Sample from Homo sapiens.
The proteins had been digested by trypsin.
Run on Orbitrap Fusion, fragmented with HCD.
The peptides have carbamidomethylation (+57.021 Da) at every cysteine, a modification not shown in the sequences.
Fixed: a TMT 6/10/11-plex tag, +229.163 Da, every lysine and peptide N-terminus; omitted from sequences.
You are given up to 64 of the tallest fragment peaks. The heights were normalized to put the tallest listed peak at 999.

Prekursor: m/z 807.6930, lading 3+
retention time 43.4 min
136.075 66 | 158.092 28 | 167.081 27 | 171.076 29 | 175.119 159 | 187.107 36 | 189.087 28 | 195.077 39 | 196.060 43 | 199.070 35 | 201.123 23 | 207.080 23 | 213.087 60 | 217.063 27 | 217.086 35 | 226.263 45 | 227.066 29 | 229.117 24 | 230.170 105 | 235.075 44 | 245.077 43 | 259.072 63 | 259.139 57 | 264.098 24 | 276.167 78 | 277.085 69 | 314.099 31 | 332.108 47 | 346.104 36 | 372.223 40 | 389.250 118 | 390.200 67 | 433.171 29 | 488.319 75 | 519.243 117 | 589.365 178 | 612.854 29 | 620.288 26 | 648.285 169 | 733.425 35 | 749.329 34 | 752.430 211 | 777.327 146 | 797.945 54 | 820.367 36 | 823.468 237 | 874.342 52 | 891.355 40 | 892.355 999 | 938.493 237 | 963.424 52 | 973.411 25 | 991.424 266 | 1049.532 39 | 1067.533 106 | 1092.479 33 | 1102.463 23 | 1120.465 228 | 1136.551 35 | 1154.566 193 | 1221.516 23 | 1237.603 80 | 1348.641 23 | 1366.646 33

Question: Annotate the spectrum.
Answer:
175.119 → y1+ +R
276.167 → y2+ +T
389.250 → y3+ +L
488.319 → y4+ +V
589.365 → y5+ +T
752.430 → y6+ +Y
823.468 → y7+ +A
938.493 → y8+ +D
1067.533 → y9+ +E
1154.566 → y10+ +S
390.200 → b1+ +C
519.243 → b2+ +E
648.285 → b3+ +E
777.327 → b4+ +E
892.355 → b5+ +D
991.424 → b6+ +V
1120.465 → b7+ +E
158.092 → y1-NH3+
259.139 → y2-NH3+
372.223 → y3-NH3+
1049.532 → y9-H2O+
1136.551 → y10-H2O+
1237.603 → y11-CH4SO+
1366.646 → y12-CH4SO+
874.342 → b5-H2O+
973.411 → b6-H2O+
1102.463 → b7-H2O+
620.288 → a3+
749.329 → a4+
963.424 → a6+
201.123 → internal-TV
207.080 → internal-M(ox)S-CO
217.063 → internal-M(ox)S-H2O
227.066 → internal-ED-H2O
229.117 → internal-VE
235.075 → internal-M(ox)S
245.077 → internal-ED
259.072 → internal-EM(ox)-H2O
277.085 → internal-EM(ox)
314.099 → internal-SED-H2O
332.108 → internal-SED
136.075 → immonium Y
230.170 → whole tag

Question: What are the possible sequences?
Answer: CEEEDVEM(ox)SEDAYTVLTR, secure

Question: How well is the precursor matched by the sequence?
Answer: The error is +0.4 ppm, given a calculated m/z of 807.6927.

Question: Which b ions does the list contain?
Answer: b1, b2, b3, b4, b5, b6 and b7.

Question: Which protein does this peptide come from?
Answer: RuvB-like 2 (RUVBL2, Q9Y230), residues 375 to 392.